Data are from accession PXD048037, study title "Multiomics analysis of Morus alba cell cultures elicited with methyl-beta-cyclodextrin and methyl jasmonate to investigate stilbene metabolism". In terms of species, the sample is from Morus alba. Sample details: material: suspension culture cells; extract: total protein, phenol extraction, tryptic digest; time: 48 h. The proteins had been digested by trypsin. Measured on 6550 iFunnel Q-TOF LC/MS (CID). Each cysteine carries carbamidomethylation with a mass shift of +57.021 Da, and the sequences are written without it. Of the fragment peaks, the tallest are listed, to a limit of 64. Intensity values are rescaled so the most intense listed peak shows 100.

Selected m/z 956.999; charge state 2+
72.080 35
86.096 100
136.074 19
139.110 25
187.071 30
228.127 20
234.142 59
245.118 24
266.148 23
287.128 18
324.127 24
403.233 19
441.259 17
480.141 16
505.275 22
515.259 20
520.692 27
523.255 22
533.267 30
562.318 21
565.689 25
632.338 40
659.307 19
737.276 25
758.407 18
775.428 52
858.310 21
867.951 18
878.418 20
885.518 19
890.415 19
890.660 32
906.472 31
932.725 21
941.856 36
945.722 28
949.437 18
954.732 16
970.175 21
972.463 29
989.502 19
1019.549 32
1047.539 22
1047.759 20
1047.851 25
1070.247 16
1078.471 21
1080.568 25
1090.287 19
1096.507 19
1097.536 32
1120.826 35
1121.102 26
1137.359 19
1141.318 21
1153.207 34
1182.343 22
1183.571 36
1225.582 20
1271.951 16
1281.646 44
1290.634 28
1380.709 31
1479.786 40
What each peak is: 234.142: y2 +SK | 562.318: y6 | 775.428: y9 +GGV | 906.472: y10 +M | 1019.549: y11 +L | 1281.646: y13 +DF | 1380.709: y14 +V | 1479.786: y15 +V | 533.267: b6 | 632.338: b7 +V | 758.407: y9-NH3 | 515.259: b6-H2O | 989.502: b10-H2O | 505.275: a6 | 403.233: GFVV internal | 72.080: imm(V) | 86.096: imm(L/I)
Best candidate: GATGFVVDFLMGGVSAAVSK
Probability: 90%
Lower-ranked matches: -
Modifications: none
Formula: C86H137N21O26S
Theoretical neutral mass: 1911.9764 Da
Share of listed intensity explained: 36%
Cleavages seen: 8 of 19
From protein: ADP/ATP translocase (L484_010327, W9QNM9)
Order not shown by the fragments: G1-F5, D8-F9, G12-V14, S15-V18, S19-K20